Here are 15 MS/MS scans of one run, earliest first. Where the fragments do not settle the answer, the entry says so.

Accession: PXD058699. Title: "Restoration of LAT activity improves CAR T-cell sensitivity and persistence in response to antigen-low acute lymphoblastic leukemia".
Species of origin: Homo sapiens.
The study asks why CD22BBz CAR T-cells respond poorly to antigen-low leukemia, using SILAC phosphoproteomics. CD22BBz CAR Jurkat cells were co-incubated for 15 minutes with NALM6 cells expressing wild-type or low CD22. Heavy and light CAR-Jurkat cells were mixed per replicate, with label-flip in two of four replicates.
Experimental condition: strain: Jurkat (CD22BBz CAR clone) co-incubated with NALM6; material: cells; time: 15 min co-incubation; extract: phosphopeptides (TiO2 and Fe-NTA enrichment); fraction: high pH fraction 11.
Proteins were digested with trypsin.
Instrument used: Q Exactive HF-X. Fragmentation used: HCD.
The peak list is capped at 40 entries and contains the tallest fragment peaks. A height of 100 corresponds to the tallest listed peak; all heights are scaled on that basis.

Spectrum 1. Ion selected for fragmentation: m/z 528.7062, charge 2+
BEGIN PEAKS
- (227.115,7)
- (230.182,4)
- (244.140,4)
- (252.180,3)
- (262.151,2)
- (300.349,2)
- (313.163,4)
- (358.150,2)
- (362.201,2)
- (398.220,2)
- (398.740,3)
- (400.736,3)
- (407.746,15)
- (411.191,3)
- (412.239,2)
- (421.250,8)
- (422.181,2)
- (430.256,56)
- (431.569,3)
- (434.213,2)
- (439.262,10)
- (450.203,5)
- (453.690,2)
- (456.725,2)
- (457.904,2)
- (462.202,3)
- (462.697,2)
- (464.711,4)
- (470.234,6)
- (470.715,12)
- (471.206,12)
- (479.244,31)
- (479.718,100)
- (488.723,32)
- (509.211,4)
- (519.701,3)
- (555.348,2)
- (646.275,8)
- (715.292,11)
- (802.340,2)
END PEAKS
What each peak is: 262.151 y2+ +SR; 422.181 y3+ +C(cam); 509.211 y4+ +S; 646.275 y5+ +H; 244.140 b2+ +SR; 715.292 y6-H3PO4+; 358.150 y6-H3PO4++; 227.115 b2-NH3+; 313.163 b3-H3PO4+; 479.718 p-H3PO4++; 519.701 p-H2O++
Interpretation: SRS(ph)HSC(cam)SR
Probability correct: 98%

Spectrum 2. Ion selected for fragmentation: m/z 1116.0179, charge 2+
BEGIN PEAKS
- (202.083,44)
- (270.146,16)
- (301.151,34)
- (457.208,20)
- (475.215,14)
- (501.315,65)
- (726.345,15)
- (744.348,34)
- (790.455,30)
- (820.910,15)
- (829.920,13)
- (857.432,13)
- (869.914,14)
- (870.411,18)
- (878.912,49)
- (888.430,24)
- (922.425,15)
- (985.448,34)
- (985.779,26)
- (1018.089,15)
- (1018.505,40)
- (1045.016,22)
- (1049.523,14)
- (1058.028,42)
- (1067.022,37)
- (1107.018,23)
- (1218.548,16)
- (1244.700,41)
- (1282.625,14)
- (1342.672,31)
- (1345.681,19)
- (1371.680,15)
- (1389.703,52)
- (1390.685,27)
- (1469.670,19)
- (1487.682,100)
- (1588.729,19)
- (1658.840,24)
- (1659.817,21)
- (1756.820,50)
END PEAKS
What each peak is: 501.315 y4+; 870.411 y7+ +STT(ph); 1218.548 y11+; 1487.682 y14+ +PTA; 1588.729 y15+ +T; 1756.820 y17+ +PA; 878.912 y17++; 922.425 y18++ +S; 202.083 b2+ +SN; 301.151 b3+ +V; 475.215 b5+ +SS; 744.348 b8+ +PAT; 1389.703 y14-H3PO4+; 1469.670 y14-H2O+; 1658.840 y17-H3PO4+; 829.920 y17-H3PO4++; 869.914 y17-H2O++; 457.208 b5-H2O+; 726.345 b8-H2O+; 1067.022 p-H3PO4++; 1107.018 p-H2O++; 270.146 PAT internal
Interpretation: SNVSSPATPTASSSSSTT(ph)PTRK
Probability correct: 50%
Lower-ranked matches: SNVSSPATPTASSSS(ph)STTPTRK, probability 20%; SNVSSPATPTASSSSS(ph)TTPTRK, probability 5%

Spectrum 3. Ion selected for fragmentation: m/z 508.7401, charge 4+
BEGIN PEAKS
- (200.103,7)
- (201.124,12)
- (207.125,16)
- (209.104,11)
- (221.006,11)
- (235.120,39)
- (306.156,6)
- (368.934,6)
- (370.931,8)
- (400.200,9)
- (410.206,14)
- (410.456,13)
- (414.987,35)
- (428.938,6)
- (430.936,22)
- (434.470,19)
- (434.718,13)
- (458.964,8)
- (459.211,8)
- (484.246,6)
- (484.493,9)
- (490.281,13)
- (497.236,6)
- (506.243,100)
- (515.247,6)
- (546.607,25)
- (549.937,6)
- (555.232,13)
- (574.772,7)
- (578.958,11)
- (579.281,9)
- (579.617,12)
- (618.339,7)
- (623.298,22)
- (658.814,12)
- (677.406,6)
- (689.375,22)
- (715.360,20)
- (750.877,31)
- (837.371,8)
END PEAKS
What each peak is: 555.232 y8++; 458.964 y15++++; 200.103 b3+ +AGA; 618.339 b7+; 689.375 b8+ +A; 400.200 y6-H3PO4++; 506.243 y8-H3PO4++; 574.772 y9-H3PO4++; 623.298 y10-H3PO4++; 658.814 y11-H3PO4++; 715.360 y12-H3PO4++; 750.877 y13-H3PO4++; 484.246 p-H3PO4++++; 207.125 PH-CO internal; 209.104 HA internal; 235.120 PH internal; 306.156 APH internal; 490.281 PHALA internal; 459.211 y15++++ isotope; 484.493 p-H3PO4++++ isotope
Interpretation: AGAPHALAPHPDRFS(ph)HDR
Probability correct: 90%

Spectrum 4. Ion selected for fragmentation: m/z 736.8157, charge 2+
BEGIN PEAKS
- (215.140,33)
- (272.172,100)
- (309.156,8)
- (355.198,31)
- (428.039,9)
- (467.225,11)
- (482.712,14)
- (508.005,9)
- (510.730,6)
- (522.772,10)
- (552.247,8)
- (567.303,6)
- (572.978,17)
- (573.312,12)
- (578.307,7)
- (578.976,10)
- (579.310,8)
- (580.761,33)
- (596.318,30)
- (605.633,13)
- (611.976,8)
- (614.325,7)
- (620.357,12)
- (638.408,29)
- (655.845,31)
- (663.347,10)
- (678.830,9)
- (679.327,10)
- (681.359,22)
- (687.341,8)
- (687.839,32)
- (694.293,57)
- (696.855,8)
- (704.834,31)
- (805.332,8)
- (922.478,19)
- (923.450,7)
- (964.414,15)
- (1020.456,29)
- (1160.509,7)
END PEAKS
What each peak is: 272.172 y2+ +PR; 694.293 y6+; 510.730 y9++ +PTQ; 215.140 b2+ +TL; 596.318 y6-H3PO4+; 805.332 y7-NH3+; 552.247 y10-H3PO4++; 1160.509 y11-H3PO4+; 580.761 y11-H3PO4++; 355.198 b4-H3PO4+; 681.359 b7-H3PO4+
Interpretation: TLGT(ph)PTQPGST(ph)PR
Probability correct: 85%
Lower-ranked matches: TLGT(ph)PTQPGS(ph)TPR, probability 15%

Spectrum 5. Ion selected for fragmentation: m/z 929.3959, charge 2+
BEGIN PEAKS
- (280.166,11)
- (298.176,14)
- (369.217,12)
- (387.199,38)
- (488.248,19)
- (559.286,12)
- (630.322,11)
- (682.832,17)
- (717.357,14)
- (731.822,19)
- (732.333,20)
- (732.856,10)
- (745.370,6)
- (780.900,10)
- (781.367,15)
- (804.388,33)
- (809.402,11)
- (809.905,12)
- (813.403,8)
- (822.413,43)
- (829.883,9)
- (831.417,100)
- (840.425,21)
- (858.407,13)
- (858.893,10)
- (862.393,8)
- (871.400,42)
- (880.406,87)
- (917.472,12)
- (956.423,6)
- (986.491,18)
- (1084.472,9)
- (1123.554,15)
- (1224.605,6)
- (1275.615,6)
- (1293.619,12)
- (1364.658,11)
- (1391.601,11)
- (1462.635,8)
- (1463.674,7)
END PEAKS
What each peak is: 387.199 y3+ +PDR; 488.248 y4+ +T; 559.286 y5+ +A; 630.322 y6+ +A; 717.357 y7+ +S; 804.388 y8+ +S; 917.472 y9+ +I; 1084.472 y10+ +S(ph); 298.176 b3+ +TPV; 369.217 b4+ +A; 986.491 y10-H3PO4+; 1123.554 y11-H3PO4+; 1224.605 y12-H3PO4+; 1391.601 y13-H3PO4+; 1462.635 y14-H3PO4+; 731.822 y14-H3PO4++; 829.883 y16-H3PO4++; 280.166 b3-H2O+; 956.423 b9-H3PO4+; 880.406 p-H3PO4++
Interpretation: TPVAS(ph)THS(ph)ISSAATPDR
Probability correct: 90%
Lower-ranked matches: TPVAST(ph)HS(ph)ISSAATPDR, probability 10%

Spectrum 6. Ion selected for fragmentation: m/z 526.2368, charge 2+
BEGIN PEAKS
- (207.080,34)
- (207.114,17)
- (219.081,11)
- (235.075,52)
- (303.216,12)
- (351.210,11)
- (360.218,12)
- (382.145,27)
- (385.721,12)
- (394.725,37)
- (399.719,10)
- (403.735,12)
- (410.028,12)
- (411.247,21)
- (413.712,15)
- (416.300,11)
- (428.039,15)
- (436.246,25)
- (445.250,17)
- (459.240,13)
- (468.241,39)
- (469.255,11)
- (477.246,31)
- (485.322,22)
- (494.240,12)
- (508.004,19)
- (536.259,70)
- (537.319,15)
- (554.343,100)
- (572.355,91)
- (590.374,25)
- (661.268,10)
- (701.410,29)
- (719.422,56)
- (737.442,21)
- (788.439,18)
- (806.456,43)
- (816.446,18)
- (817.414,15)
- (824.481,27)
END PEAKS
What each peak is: 303.216 y2+ +KR; 416.300 y3+ +L; 235.075 b2+ +M(ox)S; 382.145 b3+ +F; 485.322 y4-H3PO4+; 572.355 y5-H3PO4+; 719.422 y6-H3PO4+; 360.218 y6-H3PO4++; 806.456 y7-H3PO4+; 403.735 y7-H3PO4++; 207.080 a2+; 477.246 p-H3PO4++; 494.240 p-CH4SO++
Interpretation: M(ox)SFSS(ph)LKR
Probability correct: 90%
Lower-ranked matches: M(ox)SFS(ph)SLKR, probability 5%

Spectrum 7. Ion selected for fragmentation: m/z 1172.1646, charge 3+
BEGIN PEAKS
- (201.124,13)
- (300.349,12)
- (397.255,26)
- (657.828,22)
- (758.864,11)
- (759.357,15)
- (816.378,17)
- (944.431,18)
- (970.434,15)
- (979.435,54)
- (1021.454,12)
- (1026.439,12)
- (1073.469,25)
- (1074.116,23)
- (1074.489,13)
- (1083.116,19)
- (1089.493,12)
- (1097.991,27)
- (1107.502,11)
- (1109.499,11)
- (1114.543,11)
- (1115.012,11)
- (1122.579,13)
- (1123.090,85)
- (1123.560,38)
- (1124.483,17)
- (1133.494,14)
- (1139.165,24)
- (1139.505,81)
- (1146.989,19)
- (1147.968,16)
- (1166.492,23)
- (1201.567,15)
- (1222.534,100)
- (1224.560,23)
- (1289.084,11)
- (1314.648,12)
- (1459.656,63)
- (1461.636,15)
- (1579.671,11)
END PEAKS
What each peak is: 397.255 y3+ +HIK; 944.431 y8+; 1073.469 y9+ +E; 1201.567 y10+ +K; 1314.648 y11+ +I; 657.828 y11++; 758.864 y13++ +SD; 816.378 y14++ +D; 979.435 y17++ +PND; 1146.989 y20++ +PGT(ph); 201.124 b2+ +SI; 1107.502 b10+; 1222.534 b11+ +D; 970.434 y17-H2O++; 1097.991 y20-H3PO4++; 1089.493 b10-H2O+; 1459.656 b14-H3PO4+; 1139.505 p-H3PO4+++; 1166.492 p-NH3+++
Interpretation: SISADSFDQRDPGT(ph)PNDDSDIKEC(cam)NSADHIK
Probability correct: 90%

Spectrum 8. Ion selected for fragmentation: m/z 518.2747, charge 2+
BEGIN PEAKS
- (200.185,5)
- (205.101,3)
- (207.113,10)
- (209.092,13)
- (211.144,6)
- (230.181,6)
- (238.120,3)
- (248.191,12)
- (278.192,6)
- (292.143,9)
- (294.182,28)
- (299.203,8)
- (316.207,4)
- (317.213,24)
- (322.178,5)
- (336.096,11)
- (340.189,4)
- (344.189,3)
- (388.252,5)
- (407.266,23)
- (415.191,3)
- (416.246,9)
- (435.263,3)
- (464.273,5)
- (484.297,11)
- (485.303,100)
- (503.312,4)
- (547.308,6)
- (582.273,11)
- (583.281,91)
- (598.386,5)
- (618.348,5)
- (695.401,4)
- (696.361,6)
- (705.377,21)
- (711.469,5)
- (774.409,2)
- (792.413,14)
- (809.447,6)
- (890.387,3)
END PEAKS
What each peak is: 583.281 y5+; 292.143 y5++; 696.361 y6+ +L; 211.144 b2+ +LP; 340.189 b3+ +E; 322.178 b3-H2O+; 435.263 b4-H2O+
Interpretation: LPELFDSSK
Probability correct: 90%

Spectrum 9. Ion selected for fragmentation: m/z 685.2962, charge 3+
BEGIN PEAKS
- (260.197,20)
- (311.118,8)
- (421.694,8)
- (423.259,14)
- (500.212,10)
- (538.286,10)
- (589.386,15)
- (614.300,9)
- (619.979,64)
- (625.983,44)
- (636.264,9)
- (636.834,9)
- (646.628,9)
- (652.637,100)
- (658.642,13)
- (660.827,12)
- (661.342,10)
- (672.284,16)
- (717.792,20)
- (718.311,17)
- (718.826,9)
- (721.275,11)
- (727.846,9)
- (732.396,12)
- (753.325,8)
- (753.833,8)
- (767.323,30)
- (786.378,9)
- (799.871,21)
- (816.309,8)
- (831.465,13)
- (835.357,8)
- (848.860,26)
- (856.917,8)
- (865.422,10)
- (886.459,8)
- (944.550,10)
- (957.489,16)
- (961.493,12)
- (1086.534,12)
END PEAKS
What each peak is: 260.197 y2+ +LK; 423.259 y3+ +Y; 886.459 y7+; 957.489 y8+ +A; 1086.534 y9+ +E; 660.827 y11++ +PH; 816.309 b13++; 636.264 b5-H3PO4+; 500.212 b8-H3PO4++; 717.792 b12-H3PO4++; 767.323 b13-H3PO4++; 848.860 b14-H3PO4++; 652.637 p-H3PO4+++
Interpretation: S(ph)RSRS(ph)PHEAGFC(cam)VYLK
Probability correct: 45%
Lower-ranked matches: SRS(ph)RS(ph)PHEAGFC(cam)VYLK, probability 35%; S(ph)RS(ph)RSPHEAGFC(cam)VYLK, probability 10%

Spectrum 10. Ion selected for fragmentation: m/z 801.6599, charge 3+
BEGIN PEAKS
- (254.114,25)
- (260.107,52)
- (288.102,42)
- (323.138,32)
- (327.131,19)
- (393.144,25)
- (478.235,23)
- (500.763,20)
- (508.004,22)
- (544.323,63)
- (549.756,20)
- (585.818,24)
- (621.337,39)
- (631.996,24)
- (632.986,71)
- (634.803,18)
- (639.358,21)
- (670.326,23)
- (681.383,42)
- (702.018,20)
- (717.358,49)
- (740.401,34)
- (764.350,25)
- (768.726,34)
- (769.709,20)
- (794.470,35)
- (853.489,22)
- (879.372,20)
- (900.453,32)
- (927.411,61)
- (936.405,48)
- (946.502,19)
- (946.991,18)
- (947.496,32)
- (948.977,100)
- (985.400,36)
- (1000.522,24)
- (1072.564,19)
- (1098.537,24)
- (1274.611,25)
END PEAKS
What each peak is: 544.323 y5+; 681.383 y6+ +H; 794.470 y7+ +L; 1072.564 y9+ +YD; 1274.611 y11+ +SD; 879.372 y15++; 985.400 y17++ +PD; 936.405 y17-H3PO4++; 288.102 b3-H2O+; 327.131 PDN internal
Interpretation: SSMQPDNSS(ph)DSDYDLHGAQRL
Probability correct: 45%
Lower-ranked matches: SSMQPDNS(ph)SDSDYDLHGAQRL, probability 35%; SSMQPDNSSDS(ph)DYDLHGAQRL, probability 10%

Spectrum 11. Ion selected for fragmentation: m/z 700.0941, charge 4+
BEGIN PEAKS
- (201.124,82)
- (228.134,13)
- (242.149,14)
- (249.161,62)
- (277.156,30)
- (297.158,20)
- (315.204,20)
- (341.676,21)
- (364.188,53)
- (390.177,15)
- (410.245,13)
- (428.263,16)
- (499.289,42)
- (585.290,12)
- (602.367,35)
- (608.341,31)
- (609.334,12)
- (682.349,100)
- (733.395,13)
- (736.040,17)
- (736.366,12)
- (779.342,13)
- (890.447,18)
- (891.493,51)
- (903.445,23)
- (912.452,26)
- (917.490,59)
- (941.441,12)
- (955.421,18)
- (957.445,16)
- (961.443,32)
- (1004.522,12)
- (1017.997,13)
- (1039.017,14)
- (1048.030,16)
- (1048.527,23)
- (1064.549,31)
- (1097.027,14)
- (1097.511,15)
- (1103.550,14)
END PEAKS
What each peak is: 315.204 y3+ +PAK; 499.289 y5+ +PS; 733.395 y7+ +PH; 917.490 y9+ +PS; 1064.549 y10+ +F; 961.443 y18++; 1017.997 y19++ +L; 1097.027 y21++ +SA; 201.124 b2+ +TV; 364.188 b3+ +Y; 912.452 y18-H3PO4++; 1004.522 y20-H3PO4++; 1048.030 y21-H3PO4++; 1048.527 y21-H3PO4++ isotope
Interpretation: TVYLQSALSSS(ph)TSAEKFPSPHPSPAK
Probability correct: 25%
Lower-ranked matches: TVYLQSALSS(ph)STSAEKFPSPHPSPAK, probability 20%; TVYLQSALSSSTS(ph)AEKFPSPHPSPAK, probability 20%; TVYLQSALS(ph)SSTSAEKFPSPHPSPAK, probability 15%

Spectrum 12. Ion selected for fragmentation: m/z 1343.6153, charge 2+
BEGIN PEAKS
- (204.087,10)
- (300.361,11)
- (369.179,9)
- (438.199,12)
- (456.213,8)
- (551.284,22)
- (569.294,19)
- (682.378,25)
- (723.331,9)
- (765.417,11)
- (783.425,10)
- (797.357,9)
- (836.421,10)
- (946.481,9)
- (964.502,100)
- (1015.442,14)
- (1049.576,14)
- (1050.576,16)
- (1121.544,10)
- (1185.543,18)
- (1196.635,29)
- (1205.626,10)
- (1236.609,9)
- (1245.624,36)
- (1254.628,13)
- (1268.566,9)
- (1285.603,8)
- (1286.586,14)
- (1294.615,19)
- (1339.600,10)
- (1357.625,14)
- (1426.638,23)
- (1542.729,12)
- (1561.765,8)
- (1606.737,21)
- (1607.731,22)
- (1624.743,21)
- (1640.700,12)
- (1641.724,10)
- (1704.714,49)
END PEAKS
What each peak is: 964.502 y9+; 797.357 b8+; 1015.442 b10+ +M(ox)A; 1185.543 b12+ +GL; 1286.586 b13+ +T; 1357.625 b14+ +A; 946.481 y9-H2O+; 1121.544 b12-CH4SO+; 1268.566 b13-H2O+; 1339.600 b14-H2O+; 1426.638 b15-H3PO4+; 1624.743 b17-H3PO4+; 1704.714 b17-H2O+; 1294.615 p-H3PO4++; 369.179 PPSS internal; 456.213 PPSSS internal; 569.294 PPSSSI internal
Interpretation: SNSSGNLHM(ox)AGLTAS(ph)PTPPSSSIITY
Probability correct: 90%

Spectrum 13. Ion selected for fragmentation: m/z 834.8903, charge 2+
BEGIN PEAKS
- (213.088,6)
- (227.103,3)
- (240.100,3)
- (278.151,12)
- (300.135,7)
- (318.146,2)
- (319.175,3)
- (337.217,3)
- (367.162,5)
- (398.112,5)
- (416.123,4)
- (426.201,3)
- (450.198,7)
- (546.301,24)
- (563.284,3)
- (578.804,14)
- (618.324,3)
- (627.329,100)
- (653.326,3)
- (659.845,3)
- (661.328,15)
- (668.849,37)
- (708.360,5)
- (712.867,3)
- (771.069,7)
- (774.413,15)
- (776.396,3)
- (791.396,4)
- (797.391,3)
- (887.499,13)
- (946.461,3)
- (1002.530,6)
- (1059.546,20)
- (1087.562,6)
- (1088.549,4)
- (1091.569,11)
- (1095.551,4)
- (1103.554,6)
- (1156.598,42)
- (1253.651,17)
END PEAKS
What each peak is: 319.175 y3+ +SGR; 546.301 y6+ +GGL; 661.328 y7+ +D; 774.413 y8+ +L; 887.499 y9+ +L; 1002.530 y10+ +D; 1059.546 y11+ +G; 1156.598 y12+ +P; 578.804 y12++; 1253.651 y13+ +P; 627.329 y13++; 416.123 b3+ +FST(ph); 618.324 y13-H2O++; 668.849 y14-H3PO4++; 318.146 b3-H3PO4+; 398.112 b3-H2O+; 797.391 b8-H3PO4+; 367.162 PPGD internal
Interpretation: FST(ph)PPGDLLDGGLSGR
Probability correct: 90%
Lower-ranked matches: FS(ph)TPPGDLLDGGLSGR, probability 10%

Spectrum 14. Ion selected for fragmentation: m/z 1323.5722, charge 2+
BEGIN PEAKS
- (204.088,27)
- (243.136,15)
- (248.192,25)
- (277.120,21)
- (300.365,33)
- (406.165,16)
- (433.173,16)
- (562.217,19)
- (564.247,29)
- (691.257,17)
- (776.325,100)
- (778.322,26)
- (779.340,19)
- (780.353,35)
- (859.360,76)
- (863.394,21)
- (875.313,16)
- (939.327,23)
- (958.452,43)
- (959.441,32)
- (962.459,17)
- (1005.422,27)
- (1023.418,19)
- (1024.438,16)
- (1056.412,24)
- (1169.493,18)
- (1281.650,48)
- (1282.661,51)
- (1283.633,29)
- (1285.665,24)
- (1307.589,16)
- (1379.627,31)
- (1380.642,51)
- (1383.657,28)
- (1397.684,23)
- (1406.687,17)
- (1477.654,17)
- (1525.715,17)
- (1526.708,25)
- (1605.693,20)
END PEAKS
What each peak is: 564.247 y4+; 776.325 y6+ +PD; 1056.412 y8+ +VT(ph); 1169.493 y9+ +I; 1379.627 y11+ +PL; 1023.418 b9+; 1477.654 b13+; 859.360 y7-H3PO4+; 939.327 y7-H2O+; 1281.650 y11-H3PO4+; 1525.715 y13-H3PO4+; 1605.693 y13-H2O+; 433.173 b4-H2O+; 562.217 b5-H2O+; 691.257 b6-H2O+; 1005.422 b9-H2O+; 243.136 IE internal; 277.120 FE internal; 406.165 FEE internal; 1282.661 y11-H3PO4+ isotope; 1380.642 y11+ isotope; 1526.708 y13-H3PO4+ isotope
Interpretation: ESSFEESNIEDPLIVT(ph)PDC(cam)QEK
Probability correct: 90%

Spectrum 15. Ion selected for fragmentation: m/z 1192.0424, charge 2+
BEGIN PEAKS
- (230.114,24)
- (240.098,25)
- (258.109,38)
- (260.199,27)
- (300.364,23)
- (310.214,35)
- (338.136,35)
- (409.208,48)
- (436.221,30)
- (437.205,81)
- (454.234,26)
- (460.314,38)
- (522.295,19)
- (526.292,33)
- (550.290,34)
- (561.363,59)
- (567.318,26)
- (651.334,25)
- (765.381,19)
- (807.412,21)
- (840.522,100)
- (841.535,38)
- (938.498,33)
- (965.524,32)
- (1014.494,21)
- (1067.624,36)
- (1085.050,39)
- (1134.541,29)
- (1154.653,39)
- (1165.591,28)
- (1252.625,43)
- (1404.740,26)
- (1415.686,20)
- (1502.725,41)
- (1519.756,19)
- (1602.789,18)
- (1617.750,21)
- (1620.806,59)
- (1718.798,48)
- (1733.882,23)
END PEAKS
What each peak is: 260.199 y2+ +IK; 460.314 y4+ +SL; 561.363 y5+ +T; 938.498 y8+ +PS(ph)I; 258.109 b2+ +QE; 454.234 b4+ +PV; 567.318 b5+ +I; 840.522 y8-H3PO4+; 1165.591 y11-H3PO4+; 1252.625 y12-H3PO4+; 1415.686 y13-H3PO4+; 1502.725 y14-H3PO4+; 1617.750 y15-H3PO4+; 1718.798 y16-H3PO4+; 1014.494 y19-H3PO4++; 240.098 b2-H2O+; 338.136 b3-NH3+; 436.221 b4-H2O+; 437.205 b4-NH3+; 550.290 b5-NH3+; 651.334 b6-NH3+; 765.381 b7-H2O+; 230.114 a2+; 310.214 PVI internal; 526.292 PVITD internal
Interpretation: QEPVITDSYSGST(ph)PS(ph)ITSLIK
Probability correct: 60%
Lower-ranked matches: QEPVITDSYSGS(ph)TPS(ph)ITSLIK, probability 30%; QEPVITDSYS(ph)GSTPS(ph)ITSLIK, probability 5%